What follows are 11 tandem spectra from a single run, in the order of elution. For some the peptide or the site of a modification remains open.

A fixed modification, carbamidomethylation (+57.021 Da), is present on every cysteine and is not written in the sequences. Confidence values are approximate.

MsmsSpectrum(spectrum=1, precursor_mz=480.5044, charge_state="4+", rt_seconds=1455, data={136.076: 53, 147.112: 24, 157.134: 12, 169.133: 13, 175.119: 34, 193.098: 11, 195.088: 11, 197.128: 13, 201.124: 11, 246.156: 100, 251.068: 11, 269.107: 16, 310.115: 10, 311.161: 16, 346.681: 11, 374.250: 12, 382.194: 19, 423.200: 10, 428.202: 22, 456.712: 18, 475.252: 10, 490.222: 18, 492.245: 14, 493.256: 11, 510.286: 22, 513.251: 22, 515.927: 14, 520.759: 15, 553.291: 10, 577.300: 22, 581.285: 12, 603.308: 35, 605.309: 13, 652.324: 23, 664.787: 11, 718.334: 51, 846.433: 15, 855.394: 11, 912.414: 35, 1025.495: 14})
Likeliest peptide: KLMHQAAILGHDLEDAR picked at isotope +1
Match confidence: secure, 98%
Observed mass: 1917.988 Da (M+1 peak)
Explained peaks: 175.12: y1 | 246.16: y2 | 490.22: y4 | 603.31: y5 | 718.33: y6 | 855.39: y7 | 428.20: y7^2 | 912.41: y8 | 456.71: y8^2 | 1025.50: y9 | 513.25: y9^2 | 605.31: y11^2 | 515.93: y14^3 | 510.29: b4 | 493.26: b4-NH3 | 311.16: b5-NH3^2 | 346.68: b6-NH3^2 | 382.19: b7-NH3^2 | 195.09: int GH | 269.11: int MH | 310.12: int GHD | 423.20: int LGHD

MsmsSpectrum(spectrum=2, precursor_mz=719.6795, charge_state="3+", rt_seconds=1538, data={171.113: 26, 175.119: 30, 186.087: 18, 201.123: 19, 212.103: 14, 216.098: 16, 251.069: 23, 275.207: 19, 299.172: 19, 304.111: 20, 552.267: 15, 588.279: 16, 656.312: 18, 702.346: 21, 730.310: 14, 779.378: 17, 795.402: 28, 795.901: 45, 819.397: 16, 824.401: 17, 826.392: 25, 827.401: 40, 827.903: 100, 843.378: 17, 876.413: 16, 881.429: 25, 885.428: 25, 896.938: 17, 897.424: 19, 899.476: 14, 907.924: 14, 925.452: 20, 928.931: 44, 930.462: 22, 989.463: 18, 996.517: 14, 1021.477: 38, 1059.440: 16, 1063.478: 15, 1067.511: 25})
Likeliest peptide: LGQSDPTM(+15.99)LQHDFETYKK picked at isotope +3
Match confidence: favoured, 75%
Could also be: LGQSDPTM(+15.99)LQ(+0.98)HDFETYKK picked at isotope +2 [outside chance, 10%]
Observed mass: 2156.017 Da (M+3 peak)
Explained peaks (best match): 275.21: y2 | 930.46: y7 | 1067.51: y8 | 827.40: y13^2 | 171.11: b2 | 299.17: b3 | 795.40: y13-CH4SO^2 | 876.41: y14-NH3^2 | 795.90: y13-CH4SO^2 M+1 | 827.90: y13^2 M+1

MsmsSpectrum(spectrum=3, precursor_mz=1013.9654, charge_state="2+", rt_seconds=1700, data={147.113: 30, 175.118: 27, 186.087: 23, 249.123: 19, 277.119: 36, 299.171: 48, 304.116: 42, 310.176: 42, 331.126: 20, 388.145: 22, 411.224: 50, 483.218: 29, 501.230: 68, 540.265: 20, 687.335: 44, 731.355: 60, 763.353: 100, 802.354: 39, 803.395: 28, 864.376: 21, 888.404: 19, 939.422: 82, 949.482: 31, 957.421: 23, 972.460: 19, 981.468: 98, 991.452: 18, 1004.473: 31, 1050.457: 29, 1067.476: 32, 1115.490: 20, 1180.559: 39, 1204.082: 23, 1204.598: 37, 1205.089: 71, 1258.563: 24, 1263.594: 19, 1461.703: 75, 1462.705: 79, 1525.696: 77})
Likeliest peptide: LGQSDPTM(+15.99)LQHDFETYK picked at isotope +1
Match confidence: probable, 95%
Could also be: LGQSDP(+15.99)TMLQHDFETYK picked at isotope +1 [outside chance, 5%]
Observed mass: 2025.916 Da (M+1 peak)
Explained peaks (best match): 147.11: y1 | 310.18: y2 | 411.22: y3 | 540.27: y4 | 687.34: y5 | 802.35: y6 | 939.42: y7 | 1067.48: y8 | 1180.56: y9 | 1525.70: y12 | 763.35: y12^2 | 864.38: y14^2 | 299.17: b3 | 501.23: b5 | 1050.46: y8-NH3 | 1263.59: y10-CH4SO | 1461.70: y12-CH4SO | 731.36: y12-CH4SO^2 | 483.22: b5-H2O | 981.47: precursor-CH4SO^2 | 186.09: int GQ | 249.12: int FE-CO | 277.12: int FE | 331.13: int QSD | 388.15: int GQSD | 1462.71: y12-CH4SO M+1

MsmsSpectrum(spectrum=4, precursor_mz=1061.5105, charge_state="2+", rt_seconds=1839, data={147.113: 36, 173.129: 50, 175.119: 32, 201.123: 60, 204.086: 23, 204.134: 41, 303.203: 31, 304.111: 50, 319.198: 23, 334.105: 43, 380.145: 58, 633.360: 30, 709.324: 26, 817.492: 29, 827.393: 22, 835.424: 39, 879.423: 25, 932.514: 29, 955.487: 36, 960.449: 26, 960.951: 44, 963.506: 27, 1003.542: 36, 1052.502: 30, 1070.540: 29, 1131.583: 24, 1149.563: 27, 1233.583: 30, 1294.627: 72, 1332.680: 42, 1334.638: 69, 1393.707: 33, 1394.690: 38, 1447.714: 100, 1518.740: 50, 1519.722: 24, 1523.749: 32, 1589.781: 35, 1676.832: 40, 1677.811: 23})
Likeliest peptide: TVYSFEVSEDKGFAQEVGK picked at isotope +2
Match confidence: probable, 90%
Observed mass: 2121.006 Da (M+2 peak)
Explained peaks: 147.11: y1 | 204.13: y2 | 303.20: y3 | 835.42: y8 | 1294.63: y12 | 1393.71: y13 | 960.45: y17^2 | 201.12: b2 | 709.32: b6-H2O | 173.13: a2 | 960.95: y17^2 M+1

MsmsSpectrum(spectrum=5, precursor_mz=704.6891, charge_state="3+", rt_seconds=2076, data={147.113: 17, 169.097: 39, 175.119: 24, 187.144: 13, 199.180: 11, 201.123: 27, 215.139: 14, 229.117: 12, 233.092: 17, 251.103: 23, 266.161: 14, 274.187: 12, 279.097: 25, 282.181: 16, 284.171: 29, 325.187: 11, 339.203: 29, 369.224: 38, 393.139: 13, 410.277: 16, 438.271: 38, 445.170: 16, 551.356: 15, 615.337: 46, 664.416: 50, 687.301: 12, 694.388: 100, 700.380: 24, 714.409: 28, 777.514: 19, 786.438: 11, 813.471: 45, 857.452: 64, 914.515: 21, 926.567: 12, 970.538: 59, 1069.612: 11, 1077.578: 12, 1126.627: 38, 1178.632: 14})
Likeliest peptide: YDNFNLEDSHVLPGLIHK picked at isotope +1
Match confidence: probable, 90%
Observed mass: 2111.045 Da (M+1 peak)
Explained peaks: 147.11: y1 | 284.17: y2 | 664.42: y6 | 777.51: y7 | 786.44: y14^2 | 279.10: b2 | 393.14: b3 | 266.16: y2-H2O | 251.10: a2

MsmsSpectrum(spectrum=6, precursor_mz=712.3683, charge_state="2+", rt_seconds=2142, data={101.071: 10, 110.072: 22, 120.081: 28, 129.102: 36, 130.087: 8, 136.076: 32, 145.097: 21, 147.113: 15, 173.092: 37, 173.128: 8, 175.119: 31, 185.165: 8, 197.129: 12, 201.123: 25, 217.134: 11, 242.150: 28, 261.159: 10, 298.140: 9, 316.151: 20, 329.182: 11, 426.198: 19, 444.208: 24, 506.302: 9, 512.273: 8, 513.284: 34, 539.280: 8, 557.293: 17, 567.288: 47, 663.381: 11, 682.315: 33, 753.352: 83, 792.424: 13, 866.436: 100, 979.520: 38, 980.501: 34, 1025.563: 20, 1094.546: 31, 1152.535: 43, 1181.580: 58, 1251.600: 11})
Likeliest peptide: GAISDILADTYQR picked at isotope +1
Match confidence: secure, 99%
Observed mass: 1422.722 Da (M+1 peak)
Explained peaks: 175.12: y1 | 567.29: y4 | 682.32: y5 | 753.35: y6 | 866.44: y7 | 979.52: y8 | 1094.55: y9 | 1181.58: y10 | 242.15: b3 | 329.18: b4 | 444.21: b5 | 557.29: b6 | 426.20: b5-H2O | 539.28: b6-H2O | 101.07: a2 | 173.13: int IS-CO | 201.12: int IS | 298.14: int ISD-H2O | 316.15: int ISD | 136.08: immonium Y

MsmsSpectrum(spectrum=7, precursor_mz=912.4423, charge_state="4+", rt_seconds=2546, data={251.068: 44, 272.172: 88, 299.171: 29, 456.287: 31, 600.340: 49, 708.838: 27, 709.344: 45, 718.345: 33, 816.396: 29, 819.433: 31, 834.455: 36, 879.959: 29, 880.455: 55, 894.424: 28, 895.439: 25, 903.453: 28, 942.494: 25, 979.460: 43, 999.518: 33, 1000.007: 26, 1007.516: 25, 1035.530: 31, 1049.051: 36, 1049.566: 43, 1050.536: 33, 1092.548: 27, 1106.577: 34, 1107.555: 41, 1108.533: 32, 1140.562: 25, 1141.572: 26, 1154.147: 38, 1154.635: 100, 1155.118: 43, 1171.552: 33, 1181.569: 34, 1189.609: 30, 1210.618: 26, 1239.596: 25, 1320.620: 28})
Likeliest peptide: INALEKEEDELM(+15.99)DTNTDLREQLEDLAPQVEK picked at isotope +2
Match confidence: outside chance, 35%
Could also be: INALEKEEDELM(+15.99)DTN(+0.98)TDLREQLEDLAPQVEK picked at isotope +1 [outside chance, 25%]
Observed mass: 3645.740 Da (M+2 peak)
Explained peaks (best match): 600.34: y5 | 834.46: y14^2 | 942.49: y16^2 | 999.52: y17^2 | 1107.56: y19^2 | 299.17: b3 | 1171.55: b10

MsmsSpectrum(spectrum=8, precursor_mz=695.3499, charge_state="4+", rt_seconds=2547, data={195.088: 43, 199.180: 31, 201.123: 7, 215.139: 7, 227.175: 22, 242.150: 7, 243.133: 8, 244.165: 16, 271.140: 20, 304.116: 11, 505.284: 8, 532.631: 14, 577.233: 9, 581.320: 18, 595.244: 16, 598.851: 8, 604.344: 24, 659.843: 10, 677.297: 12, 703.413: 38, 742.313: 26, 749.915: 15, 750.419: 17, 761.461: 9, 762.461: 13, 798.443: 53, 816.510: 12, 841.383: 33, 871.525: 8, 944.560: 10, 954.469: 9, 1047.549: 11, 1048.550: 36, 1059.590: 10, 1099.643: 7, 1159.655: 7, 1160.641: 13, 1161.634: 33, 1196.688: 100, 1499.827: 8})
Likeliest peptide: GNVVEDSSGYANNGILQDGAIVVNFPK picked at isotope +1
Match confidence: favoured, 75%
Could also be: GNVVEDSSGYANN(+0.98)GILQDGAIVVNFPK [outside chance, 10%]
Observed mass: 2777.370 Da (M+1 peak)
Explained peaks (best match): 244.17: y2 | 505.28: y4 | 604.34: y5 | 703.41: y6 | 816.51: y7 | 944.56: y9 | 1059.59: y10 | 271.14: b3

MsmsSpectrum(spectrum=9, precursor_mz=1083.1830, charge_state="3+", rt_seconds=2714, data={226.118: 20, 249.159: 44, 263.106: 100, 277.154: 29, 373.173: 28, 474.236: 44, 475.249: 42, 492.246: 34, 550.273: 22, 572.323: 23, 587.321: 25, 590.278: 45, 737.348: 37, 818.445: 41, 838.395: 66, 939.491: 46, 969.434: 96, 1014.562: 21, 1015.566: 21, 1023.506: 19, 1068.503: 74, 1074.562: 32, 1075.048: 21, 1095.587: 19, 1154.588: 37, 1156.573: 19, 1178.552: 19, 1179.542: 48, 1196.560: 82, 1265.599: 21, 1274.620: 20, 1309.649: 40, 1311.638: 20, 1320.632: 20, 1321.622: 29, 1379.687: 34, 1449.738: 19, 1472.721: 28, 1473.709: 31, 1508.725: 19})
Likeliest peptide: LYNTISNGKYPSWTM(+15.99)YIQVMTFDQAEK picked at isotope +3
Match confidence: probable, 85%
Could also be: LYNTISNGKYPSW(+15.99)TMYIQVMTFDQAEK picked at isotope +3 [outside chance, 10%]
Observed mass: 3246.527 Da (M+3 peak)
Explained peaks (best match): 475.25: y4 | 590.28: y5 | 737.35: y6 | 838.40: y7 | 969.43: y8 | 1068.50: y9 | 1196.56: y10 | 1309.65: y11 | 1472.72: y12 | 277.15: b2 | 492.25: b4 | 1154.59: b10 | 1178.55: y10-H2O | 1179.54: y10-NH3 | 474.24: b4-H2O | 587.32: b5-H2O | 249.16: a2

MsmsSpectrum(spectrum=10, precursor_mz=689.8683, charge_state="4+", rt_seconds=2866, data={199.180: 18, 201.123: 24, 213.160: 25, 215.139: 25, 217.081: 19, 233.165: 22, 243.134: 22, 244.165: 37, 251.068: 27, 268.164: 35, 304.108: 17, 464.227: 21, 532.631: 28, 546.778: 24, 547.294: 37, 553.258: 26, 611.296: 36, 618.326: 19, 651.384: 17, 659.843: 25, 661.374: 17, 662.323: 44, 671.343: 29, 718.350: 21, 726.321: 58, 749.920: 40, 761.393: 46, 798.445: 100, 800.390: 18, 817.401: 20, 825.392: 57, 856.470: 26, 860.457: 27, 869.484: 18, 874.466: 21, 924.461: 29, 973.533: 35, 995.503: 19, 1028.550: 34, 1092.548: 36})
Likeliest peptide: ELDNVFVIETPPELSQYHGILTIK picked at isotope +1
Match confidence: uncertain, 60%
Observed mass: 2755.444 Da (M+1 peak)
Explained peaks: 749.92: y13^2 | 798.45: y14^2 | 532.63: y14^3 | 243.13: b2 | 718.35: b6 | 817.40: b7 | 553.26: b5-H2O | 800.39: b7-NH3 | 215.14: a2

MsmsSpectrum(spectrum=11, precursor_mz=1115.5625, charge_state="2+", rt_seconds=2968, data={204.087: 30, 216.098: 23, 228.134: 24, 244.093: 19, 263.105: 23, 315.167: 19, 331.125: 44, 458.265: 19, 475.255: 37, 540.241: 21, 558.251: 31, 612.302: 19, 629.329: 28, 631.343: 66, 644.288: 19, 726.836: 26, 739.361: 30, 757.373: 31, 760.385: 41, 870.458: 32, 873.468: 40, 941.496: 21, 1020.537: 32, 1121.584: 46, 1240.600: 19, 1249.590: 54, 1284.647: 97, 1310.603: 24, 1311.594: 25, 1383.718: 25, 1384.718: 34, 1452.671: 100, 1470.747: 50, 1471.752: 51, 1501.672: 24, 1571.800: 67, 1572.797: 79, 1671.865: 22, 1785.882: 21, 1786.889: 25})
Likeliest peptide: AGVSQDVTSVYTFLEGVEQAK picked at isotope +2
Match confidence: secure, 99%
Observed mass: 2229.110 Da (M+2 peak)
Explained peaks: 475.26: y4 | 631.34: y6 | 760.39: y7 | 873.47: y8 | 1020.54: y9 | 1121.58: y10 | 1284.65: y11 | 1383.72: y12 | 1470.75: y13 | 1571.80: y14 | 1785.88: y16 | 228.13: b3 | 315.17: b4 | 558.25: b6 | 540.24: b6-H2O | 216.10: int SQ | 244.09: int QD | 331.13: int SQD | 1384.72: y12 M+1 | 1471.75: y13 M+1 | 1572.80: y14 M+1 | 1786.89: y16 M+1

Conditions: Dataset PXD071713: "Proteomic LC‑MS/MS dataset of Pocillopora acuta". The biological material was derived from Pocillopora acuta. The study asks which coral proteins change at the onset of metamorphosis, from swimming planula to the metamorphosis-committed settler (stage 4). Pools of larvae from distinct brooding Pocillopora acuta parent colonies were sampled at both stages to consider maternal carry-over effects. Conditions of this sample: material: whole larvae (pool of 10); time: stage 4 settler. Proteins were cut into peptides with trypsin. Note that the data were acquired on Q Exactive HF with HCD fragmentation.